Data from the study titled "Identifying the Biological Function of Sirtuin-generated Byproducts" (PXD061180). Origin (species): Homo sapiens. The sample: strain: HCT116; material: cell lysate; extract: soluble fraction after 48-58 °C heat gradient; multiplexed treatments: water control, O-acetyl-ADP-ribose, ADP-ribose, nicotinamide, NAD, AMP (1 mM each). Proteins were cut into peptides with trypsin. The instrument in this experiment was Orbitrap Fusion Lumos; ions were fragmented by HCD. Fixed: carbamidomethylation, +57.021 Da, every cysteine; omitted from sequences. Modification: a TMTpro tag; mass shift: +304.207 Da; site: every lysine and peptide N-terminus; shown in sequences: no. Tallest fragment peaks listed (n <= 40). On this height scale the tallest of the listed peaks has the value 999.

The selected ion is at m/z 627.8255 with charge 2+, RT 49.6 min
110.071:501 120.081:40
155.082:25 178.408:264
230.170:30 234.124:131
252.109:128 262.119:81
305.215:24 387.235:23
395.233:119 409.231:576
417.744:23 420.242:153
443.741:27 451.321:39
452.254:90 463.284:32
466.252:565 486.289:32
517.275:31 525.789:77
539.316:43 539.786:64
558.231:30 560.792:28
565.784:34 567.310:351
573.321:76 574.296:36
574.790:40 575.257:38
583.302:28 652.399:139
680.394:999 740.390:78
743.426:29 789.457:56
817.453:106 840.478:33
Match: DFLHNFSA
How sure: 99%
Also possible: -
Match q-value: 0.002 | Protein match: Lysophospholipase D GDPD1 (GDPD1, Q8N9F7) | Precursor neutral mass: 1253.636 Da | Stretches of unproven order: none
Fragment matches:
immonium H 110.071
immonium F 120.081
int(NF-28) 234.124
int(HN) 252.109
int(NF) 262.119
cleaved tag 305.215
b4(2+) 409.231
b1 420.242
b5(2+) 466.252
a2 539.316
b6(2+) 539.786
y5-17 558.231
b2 567.310
b7-18(2+) 574.296
b7-17(2+) 574.790
y5 575.257
b7(2+) 583.302
a3 652.399
b3 680.394
a4 789.457
b4 817.453